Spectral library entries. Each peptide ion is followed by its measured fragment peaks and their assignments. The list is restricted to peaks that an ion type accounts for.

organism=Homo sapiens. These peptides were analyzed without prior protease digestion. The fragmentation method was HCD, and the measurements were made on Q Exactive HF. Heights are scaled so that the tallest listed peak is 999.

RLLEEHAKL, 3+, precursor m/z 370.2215
pico 86.097 intens. 999 = imm L/I
pico 110.072 intens. 460 = imm H
pico 389.715 intens. 266 = b6++
pico 641.363 intens. 261 = b5
pico 102.055 intens. 249 = imm E
pico 132.102 intens. 242 = y1
pico 84.081 intens. 221 = imm K-NH3
pico 383.277 intens. 213 = b3
pico 512.321 intens. 205 = b4
pico 270.193 intens. 201 = b2
pico 84.045 intens. 126 = imm E-H2O
pico 234.650 intens. 104 = y4++
pico 425.234 intens. 90 = b7++
pico 290.167 intens. 86 = y5-H2O++
pico 364.546 intens. 81 = prec-NH3+++
pico 355.282 intens. 70 = a3
pico 331.235 intens. 68 = y3
pico 489.280 intens. 62 = b8++
pico 484.325 intens. 57 = a4
pico 613.370 intens. 55 = a5
pico 380.708 intens. 53 = b6-H2O++
pico 364.218 intens. 52 = prec-H2O+++
pico 468.294 intens. 50 = y4
Confidence: 0.99

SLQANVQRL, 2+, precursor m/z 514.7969
pico 173.129 intens. 999 = a2
pico 700.411 intens. 607 = y6
pico 828.470 intens. 451 = y7
pico 86.097 intens. 419 = imm L/I
pico 101.072 intens. 387 = imm Q
pico 629.374 intens. 292 = y5
pico 201.124 intens. 278 = b2
pico 416.262 intens. 215 = y3
pico 288.203 intens. 153 = y2
pico 84.045 intens. 126 = imm Q-NH3
pico 72.082 intens. 124 = imm V
pico 811.445 intens. 107 = y7-NH3
pico 329.182 intens. 93 = b3
pico 132.102 intens. 68 = y1
pico 399.237 intens. 55 = y3-NH3
pico 200.103 intens. 49 = QA internal
pico 172.109 intens. 46 = QA-CO internal
pico 87.056 intens. 35 = imm N
pico 242.150 intens. 33 = LQ internal
Confidence: 0.99

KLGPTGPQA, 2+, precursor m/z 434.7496
pico 86.097 intens. 999 = imm L/I
pico 70.066 intens. 990 = imm P
pico 554.330 intens. 718 = b6
pico 84.081 intens. 357 = imm K-NH3
pico 84.045 intens. 287 = imm Q-NH3
pico 298.140 intens. 240 = y3-NH3
pico 90.056 intens. 177 = y1
pico 201.088 intens. 145 = y2-NH3
pico 242.186 intens. 140 = b2
pico 101.072 intens. 135 = imm Q
pico 283.140 intens. 104 = GPQ internal
pico 497.308 intens. 101 = b5
pico 315.167 intens. 91 = y3
pico 268.663 intens. 83 = b6-H2O++
pico 479.298 intens. 77 = b5-H2O
pico 536.318 intens. 66 = b6-H2O
Confidence: 0.98

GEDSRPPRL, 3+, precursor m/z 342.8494
pico 420.738 intens. 999 = y7++
pico 363.225 intens. 776 = y6++
pico 159.077 intens. 482 = a2
pico 482.309 intens. 256 = y4
pico 86.097 intens. 204 = imm L/I
pico 187.072 intens. 188 = b2
pico 476.256 intens. 187 = y8-H2O++
pico 102.055 intens. 139 = imm E
pico 84.045 intens. 112 = imm E-H2O
pico 114.092 intens. 103 = y1-H2O
pico 385.256 intens. 86 = y3
pico 359.168 intens. 80 = DSR internal
pico 485.260 intens. 65 = y8++
pico 241.658 intens. 65 = y4++
pico 411.732 intens. 59 = y7-H2O++
pico 132.102 intens. 52 = y1
pico 412.227 intens. 50 = y7-NH3++
pico 319.708 intens. 41 = y5++
pico 112.087 intens. 40 = imm R-NH3
Confidence: 0.99

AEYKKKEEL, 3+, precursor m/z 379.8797
pico 86.098 intens. 999 = imm L/I
pico 173.093 intens. 928 = a2
pico 102.056 intens. 754 = imm E
pico 136.077 intens. 735 = imm Y
pico 132.103 intens. 496 = y1
pico 84.082 intens. 430 = imm K-NH3
pico 469.276 intens. 407 = y7++
pico 201.088 intens. 372 = b2
pico 524.790 intens. 346 = y8-H2O++
pico 646.382 intens. 223 = y5
pico 774.479 intens. 178 = y6
pico 518.284 intens. 140 = y4
pico 84.046 intens. 126 = imm E-H2O
pico 534.297 intens. 115 = y8++ iso1
pico 533.791 intens. 112 = y8++
Confidence: 0.99